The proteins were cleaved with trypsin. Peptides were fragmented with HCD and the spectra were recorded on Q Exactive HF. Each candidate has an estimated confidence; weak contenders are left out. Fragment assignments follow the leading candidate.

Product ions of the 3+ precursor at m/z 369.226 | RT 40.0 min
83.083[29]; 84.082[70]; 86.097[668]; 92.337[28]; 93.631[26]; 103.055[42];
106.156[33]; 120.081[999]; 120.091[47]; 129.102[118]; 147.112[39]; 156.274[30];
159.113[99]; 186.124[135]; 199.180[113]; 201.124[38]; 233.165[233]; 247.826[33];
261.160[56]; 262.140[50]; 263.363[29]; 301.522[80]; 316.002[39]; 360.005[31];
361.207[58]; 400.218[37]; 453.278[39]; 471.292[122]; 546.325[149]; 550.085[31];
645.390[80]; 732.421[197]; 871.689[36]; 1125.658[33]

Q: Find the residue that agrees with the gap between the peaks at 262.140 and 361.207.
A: The distance between the peaks is 99.067, which fits the residue mass of valine (V), 99.068.

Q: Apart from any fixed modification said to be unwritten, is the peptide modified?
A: The answer is no.

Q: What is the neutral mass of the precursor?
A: 1104.656 Da, i.e. (m/z − 1.00728) × 3.

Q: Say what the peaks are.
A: 147.112 y1+, 262.140 y2+, 361.207 y3+, 546.325 y5+, 645.390 y6+, 732.421 y7+, 261.160 b2+, 129.102 y1-H2O+, 471.292 y4-H2O+, 233.165 a2+, 186.124 int(GK), 201.124 int(IS), 400.218 int(GKVD), 84.082 imm(K-NH3), 86.097 imm(L/I), 120.081 imm(F)

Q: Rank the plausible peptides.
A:
1) FLISVGKVDK, probability 99%

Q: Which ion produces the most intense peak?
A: m/z 120.081 = imm(F); the immonium ion of phenylalanine.

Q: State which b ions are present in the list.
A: b2.